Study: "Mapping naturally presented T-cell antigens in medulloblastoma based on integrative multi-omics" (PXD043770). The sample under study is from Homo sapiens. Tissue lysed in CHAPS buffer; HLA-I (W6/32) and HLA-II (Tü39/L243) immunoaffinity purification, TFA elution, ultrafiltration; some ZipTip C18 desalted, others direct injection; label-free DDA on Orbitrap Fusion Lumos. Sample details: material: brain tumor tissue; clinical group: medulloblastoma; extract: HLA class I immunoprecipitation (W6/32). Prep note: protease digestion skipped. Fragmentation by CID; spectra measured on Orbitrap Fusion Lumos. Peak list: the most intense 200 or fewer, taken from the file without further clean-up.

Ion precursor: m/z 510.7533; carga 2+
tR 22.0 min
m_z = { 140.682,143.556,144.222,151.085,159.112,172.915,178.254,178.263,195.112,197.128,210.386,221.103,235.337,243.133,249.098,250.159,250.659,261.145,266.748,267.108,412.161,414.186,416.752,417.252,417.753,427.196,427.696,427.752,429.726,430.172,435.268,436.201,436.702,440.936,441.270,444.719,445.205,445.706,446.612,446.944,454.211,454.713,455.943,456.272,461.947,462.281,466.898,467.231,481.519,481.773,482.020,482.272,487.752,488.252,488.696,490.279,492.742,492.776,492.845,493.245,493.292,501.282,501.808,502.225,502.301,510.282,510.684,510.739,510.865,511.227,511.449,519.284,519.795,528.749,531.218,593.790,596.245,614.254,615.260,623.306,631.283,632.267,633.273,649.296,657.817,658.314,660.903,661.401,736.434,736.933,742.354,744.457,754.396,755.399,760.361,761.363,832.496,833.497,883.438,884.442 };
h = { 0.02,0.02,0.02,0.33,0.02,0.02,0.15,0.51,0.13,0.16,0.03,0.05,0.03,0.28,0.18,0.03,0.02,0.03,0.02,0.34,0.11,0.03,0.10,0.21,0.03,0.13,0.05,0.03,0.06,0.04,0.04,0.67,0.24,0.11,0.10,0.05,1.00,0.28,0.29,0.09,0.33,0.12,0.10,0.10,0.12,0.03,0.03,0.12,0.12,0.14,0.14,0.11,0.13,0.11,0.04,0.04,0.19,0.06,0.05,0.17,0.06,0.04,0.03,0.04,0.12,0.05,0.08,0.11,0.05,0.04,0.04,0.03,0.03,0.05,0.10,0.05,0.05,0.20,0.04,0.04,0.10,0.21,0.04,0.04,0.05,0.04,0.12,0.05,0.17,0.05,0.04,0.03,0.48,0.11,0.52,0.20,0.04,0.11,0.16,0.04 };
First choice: HEYTTKEI (0.99)
PTMs: none; Precursor mass error: -0.3 ppm; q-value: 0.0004
Identified fragments: 261.145 (y2), 754.396 (y6), 883.438 (y7), 267.108 (b2), 430.172 (b3), 531.218 (b4), 632.267 (b5), 760.361 (b6), 445.205 (b7 2+), 243.133 (y2-H2O), 249.098 (b2-H2O), 412.161 (b3-H2O), 614.254 (b5-H2O), 742.354 (b6-H2O), 436.201 (b7-H2O 2+), 436.702 (b7-H2O 2+ iso1), 445.706 (b7 2+ iso1), 615.260 (b5-H2O iso1), 633.273 (b5 iso1), 755.399 (y6 iso1), 761.363 (b6 iso1), 884.442 (y7 iso1)